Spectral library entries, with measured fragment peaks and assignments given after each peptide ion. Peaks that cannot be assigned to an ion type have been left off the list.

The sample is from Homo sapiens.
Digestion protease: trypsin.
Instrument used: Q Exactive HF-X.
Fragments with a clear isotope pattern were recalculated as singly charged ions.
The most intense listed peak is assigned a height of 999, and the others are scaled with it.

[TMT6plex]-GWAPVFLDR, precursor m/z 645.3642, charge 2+
* 112.087; 79 immonium R-NH3
* 120.081; 503 immonium F
* 158.093; 131 y1-NH3
* 159.092; 83 immonium W
* 169.134; 96 PV-CO internal
* 175.119; 999 y1
* 197.129; 148 PV internal
* 230.171; 725 whole tag
* 259.197; 65 a1
* 268.164; 57 APV internal
* 273.120; 129 y2-NH3
* 287.192; 235 b1
* 344.198; 136 PVF internal
* 445.278; 180 a2
* 473.272; 269 b2
* 516.314; 76 a3
* 544.309; 548 b3
* 641.362; 109 b4
* 712.436; 115 a5
* 729.394; 58 y6-NH3
* 740.431; 277 b5
* 746.422; 149 y6
* 817.459; 78 y7
* 887.500; 111 b6
* 1289.723; 594 p
Confidence: 99%

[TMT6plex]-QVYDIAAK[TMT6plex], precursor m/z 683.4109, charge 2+
* 136.076; 64 immonium Y
* 230.171; 999 whole tag
* 330.235; 112 a1
* 358.230; 333 b1
* 376.277; 197 y1
* 429.304; 54 a2
* 447.314; 129 y2
* 457.299; 149 b2
* 518.352; 133 y3
* 631.436; 164 y4
* 735.390; 126 b4
* 990.576; 53 y7-H2O
Confidence: 99%

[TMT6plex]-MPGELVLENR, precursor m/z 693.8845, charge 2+
* 158.093; 93 y1-NH3
* 175.119; 384 y1
* 230.171; 999 whole tag
* 272.136; 81 y2-NH3
* 289.163; 170 y2
* 333.216; 223 a1
* 361.211; 245 b1
* 644.329; 106 b4
* 757.413; 111 b5
* 1026.560; 276 y9
* 1386.765; 197 p
Confidence: 99%

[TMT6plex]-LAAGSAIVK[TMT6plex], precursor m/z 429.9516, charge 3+
* 230.171; 509 whole tag
* 315.260; 90 a1
* 343.255; 245 b1
* 376.277; 962 y1
* 386.297; 38 a2
* 414.292; 275 b2
* 475.345; 999 y2
* 485.330; 193 b3
* 542.352; 293 b4
* 588.430; 124 y3
* 601.389; 196 a5
* 611.373; 412 b5-H2O
* 629.384; 610 b5
* 672.426; 151 a6
* 682.410; 112 b6-H2O
* 700.421; 383 b6
* 813.505; 35 b7
Confidence: 99%

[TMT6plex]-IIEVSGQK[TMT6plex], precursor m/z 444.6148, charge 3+
* 101.071; 56 immonium Q
* 102.055; 94 immonium E
* 117.066; 42 SG-CO internal
* 145.061; 80 SG internal
* 186.088; 42 GQ internal
* 230.171; 572 whole tag
* 244.158; 123 y2-NH3²⁺
* 315.260; 172 a1
* 343.255; 447 b1
* 376.277; 670 y1
* 428.345; 43 a2
* 456.340; 454 b2
* 487.309; 191 y2-NH3
* 504.336; 116 y2
* 544.331; 103 y3-NH3
* 557.388; 156 a3
* 561.357; 224 y3
* 585.383; 999 b3
* 648.390; 171 y4
* 656.456; 41 a4
* 684.451; 140 b4
Confidence: 99%